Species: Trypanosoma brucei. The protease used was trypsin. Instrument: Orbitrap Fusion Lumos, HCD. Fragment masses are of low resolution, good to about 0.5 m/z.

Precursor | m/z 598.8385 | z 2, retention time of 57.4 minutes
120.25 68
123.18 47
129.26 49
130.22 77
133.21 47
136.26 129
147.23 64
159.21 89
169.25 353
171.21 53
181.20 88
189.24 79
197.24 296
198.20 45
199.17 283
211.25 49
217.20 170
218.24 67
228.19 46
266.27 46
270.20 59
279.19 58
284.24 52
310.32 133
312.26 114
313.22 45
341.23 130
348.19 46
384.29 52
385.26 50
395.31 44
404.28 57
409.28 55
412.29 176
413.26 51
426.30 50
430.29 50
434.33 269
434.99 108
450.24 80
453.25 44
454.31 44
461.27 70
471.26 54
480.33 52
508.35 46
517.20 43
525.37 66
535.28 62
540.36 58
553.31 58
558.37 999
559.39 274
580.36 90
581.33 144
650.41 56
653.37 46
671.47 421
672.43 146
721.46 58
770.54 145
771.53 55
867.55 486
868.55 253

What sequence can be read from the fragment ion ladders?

A precursor at m/z 598.8385 with charge 2+ means a neutral mass of 1195.662 Da.

With water plus a proton (19.018) as the starting point, the y ladder from the C-terminus reads:
y1 147.23: +128.21 = K/Q
y2 218.24: +71.01 = A
y3 404.28: +186.04 = W
y4 461.27: +56.99 = G
y5 558.37: +97.10 = P
y6 671.47: +113.10 = L/I
y7 770.54: +99.07 = V
y8 867.55: +97.01 = P
MH+ exceeds the last y ion by 329.12, corresponding to an unread stretch

So far the sequence reads <329.12>PVLPGWA(K/Q), with masses in place of the unread parts. Mass does not tell L from I, so L stands for either.

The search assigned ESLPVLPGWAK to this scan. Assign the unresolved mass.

329.12 = ESL (calculated 329.159)
Its calculated mass is 1195.660 Da, and the precursor gives 1195.662.

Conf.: 99%
Matched peaks: 147.23 is y1 | 218.24 is y2 | 404.28 is y3 | 461.27 is y4 | 558.37 is y5 | 671.47 is y6 | 770.54 is y7 | 867.55 is y8 | 434.33 is y8(2+) | 217.20 is b2 | 129.26 is y1-18 | 130.22 is y1-17 | 540.36 is y5-18 | 199.17 is b2-18 | 312.26 is b3-18 | 409.28 is b4-18 | 508.35 is b5-18 | 189.24 is a2 | 159.21 is imm. W | 559.39 is y5 13C | 672.43 is y6 13C | 771.53 is y7 13C | 868.55 is y8 13C